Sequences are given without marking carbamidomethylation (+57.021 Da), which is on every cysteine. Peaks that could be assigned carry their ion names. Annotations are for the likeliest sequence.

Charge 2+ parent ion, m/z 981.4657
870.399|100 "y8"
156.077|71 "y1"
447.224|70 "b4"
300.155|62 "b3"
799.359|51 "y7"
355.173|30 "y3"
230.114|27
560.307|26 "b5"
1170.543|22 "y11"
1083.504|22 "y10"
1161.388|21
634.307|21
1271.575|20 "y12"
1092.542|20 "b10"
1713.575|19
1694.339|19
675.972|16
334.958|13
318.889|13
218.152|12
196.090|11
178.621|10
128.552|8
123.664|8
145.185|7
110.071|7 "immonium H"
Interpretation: DAIFIMTSNVASDEIAQH (99%)
Mods: none
Formula: C84H132N22O30S
Backbone bonds with an ion: 10 of 17
Residues the ladder does not order: D1-I3, N9-V10, S12-I15, A16-Q17

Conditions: Sample species: Homo sapiens. Peptide fragmentation: HCD.